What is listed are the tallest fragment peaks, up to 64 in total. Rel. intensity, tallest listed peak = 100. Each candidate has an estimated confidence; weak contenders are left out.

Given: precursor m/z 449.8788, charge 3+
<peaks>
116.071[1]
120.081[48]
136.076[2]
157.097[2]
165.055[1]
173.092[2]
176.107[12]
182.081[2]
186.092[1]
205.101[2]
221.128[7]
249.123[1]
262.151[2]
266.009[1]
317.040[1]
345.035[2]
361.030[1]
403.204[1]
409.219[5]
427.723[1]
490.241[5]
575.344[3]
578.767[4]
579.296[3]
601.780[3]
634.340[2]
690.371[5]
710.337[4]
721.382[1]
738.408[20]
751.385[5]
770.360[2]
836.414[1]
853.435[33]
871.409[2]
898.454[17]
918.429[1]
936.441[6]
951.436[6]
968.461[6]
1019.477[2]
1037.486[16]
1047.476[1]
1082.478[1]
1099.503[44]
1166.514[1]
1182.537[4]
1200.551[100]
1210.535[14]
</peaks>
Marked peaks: y1 +Y (182.081) | y5 (738.408) | y6 +D (853.435) | y7 +D (968.461) | y8 +M (1099.503) | y9 +T (1200.551) | b2 +FT (249.123) | y5-NH3 (721.382) | y6-NH3 (836.414) | y7-NH3 (951.436) | y8-NH3 (1082.478) | y9-H2O (1182.537) | a2 (221.128) | Imm-F (120.081) | Imm-Y (136.076)
Interpretation: FTMDDRRLMY
ID confidence: 99%
Next best: nothing close
Precursor error: +2.6 ppm
Matched intensity: 68%
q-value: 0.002
Order not fixed by the main ion series: R6-M9

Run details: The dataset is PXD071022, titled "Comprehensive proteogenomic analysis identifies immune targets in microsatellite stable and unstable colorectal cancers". Organism of origin: Homo sapiens. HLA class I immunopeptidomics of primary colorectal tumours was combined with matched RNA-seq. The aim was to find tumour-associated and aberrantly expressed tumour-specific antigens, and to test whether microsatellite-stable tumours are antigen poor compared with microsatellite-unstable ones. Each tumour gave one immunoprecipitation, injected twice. Conditions of this sample: material: primary tumor tissue (colon); clinical group: colorectal adenocarcinoma; extract: HLA class I peptides (W6/32 immunoprecipitation). A protease was not used on the sample before the peptides were measured. MS instrument: Orbitrap Ascend.